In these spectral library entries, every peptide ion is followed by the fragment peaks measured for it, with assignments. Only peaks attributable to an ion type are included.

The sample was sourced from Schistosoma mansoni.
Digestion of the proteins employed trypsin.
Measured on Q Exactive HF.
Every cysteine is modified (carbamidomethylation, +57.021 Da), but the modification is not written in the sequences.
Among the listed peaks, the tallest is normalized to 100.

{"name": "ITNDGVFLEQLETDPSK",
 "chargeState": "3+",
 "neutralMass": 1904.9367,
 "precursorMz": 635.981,
 "ms2": {"331.197": [100, "y_3"], "676.314": [41, "y_6"], "789.397": [38, "y_7"], "547.273": [24, "y_5"], "215.138": [22, "b_2"], "147.113": [13, "y_1"], "234.144": [11, "y_2"], "446.224": [10, "y_4"], "187.144": [9, "a_2"], "1046.491": [8, "y_9"], "313.186": [5, "y_3-H2O"], "272.122": [5, "internal-DGV"]}}
Estimated confidence: 0.90

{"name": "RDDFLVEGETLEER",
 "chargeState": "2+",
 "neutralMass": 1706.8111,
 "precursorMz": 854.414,
 "ms2": {"387.162": [100, "b_3"], "1321.665": [94, "y_11"], "175.118": [58, "y_1"], "1404.667": [58, "b_12"], "304.162": [53, "y_2"], "875.426": [48, "b_7"], "962.441": [47, "y_8"], "746.382": [43, "b_6"], "833.400": [39, "y_7"], "1551.717": [27, "y_13"], "1061.498": [26, "b_9"], "647.333": [19, "y_5"], "845.903": [19, "precursor-NH3^2"], "272.135": [16, "b_2"], "215.138": [15, "internal-TL"], "287.135": [12, "y_2-NH3"], "187.143": [10, "internal-TL-CO"], "213.158": [9, "internal-LV"], "120.081": [7, "immonium F"]}}
Estimated confidence: 0.99

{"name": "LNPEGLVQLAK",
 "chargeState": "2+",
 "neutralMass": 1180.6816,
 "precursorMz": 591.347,
 "ms2": {"86.097": [100, "immonium L/I"], "954.560": [98, "y_9"], "728.465": [88, "y_7"], "857.508": [54, "y_8"], "199.107": [28, "internal-PE-CO"], "228.134": [27, "b_2"], "624.336": [20, "b_6"], "558.359": [20, "y_5"], "227.102": [18, "internal-PE"], "129.102": [18, "y_1-H2O"], "147.112": [17, "y_1"], "211.108": [15, "b_2-NH3"], "459.293": [14, "y_4"], "397.207": [14, "internal-PEGL"], "496.276": [13, "internal-PEGLV"], "218.150": [12, "y_2"], "84.081": [11, "immonium K-NH3"], "839.500": [10, "y_8-H2O"], "87.056": [10, "immonium N"], "200.139": [9, "a_2"], "284.123": [9, "internal-PEG"], "442.266": [9, "y_4-NH3"], "331.233": [9, "y_3"], "201.123": [8, "y_2-NH3"], "130.086": [8, "y_1-NH3"], "101.071": [7, "immonium Q"], "671.444": [6, "y_6"]}}
Estimated confidence: 0.99

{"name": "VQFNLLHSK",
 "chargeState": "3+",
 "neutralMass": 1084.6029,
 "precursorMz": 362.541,
 "ms2": {"120.081": [100, "immonium F"], "86.097": [74, "immonium L/I"], "110.071": [61, "immonium H"], "371.203": [45, "y_3"], "711.411": [36, "y_6"], "84.081": [32, "immonium K-NH3"], "484.287": [27, "y_4"], "129.102": [27, "y_1-H2O"], "234.144": [26, "y_2"], "251.149": [23, "internal-LH"], "147.112": [22, "y_1"], "597.369": [18, "y_5"], "353.193": [18, "y_3-H2O"], "228.134": [16, "b_2"], "225.098": [15, "internal-HS"], "84.045": [14, "immonium Q-NH3"], "262.117": [13, "internal-FN"], "694.389": [12, "y_6-NH3"], "211.107": [11, "b_2-NH3"], "375.202": [9, "b_3"], "87.055": [8, "immonium N"], "216.133": [7, "y_2-H2O"], "101.071": [6, "immonium Q"], "466.276": [5, "y_4-H2O"], "200.139": [5, "a_2"], "338.182": [4, "internal-LHS"], "223.155": [4, "internal-LH-CO"], "234.123": [3, "internal-FN-CO"], "489.244": [3, "b_4"], "364.234": [3, "internal-LLH"], "478.276": [3, "internal-NLLH"], "503.260": [3, "internal-QFNL"]}}
Estimated confidence: 0.99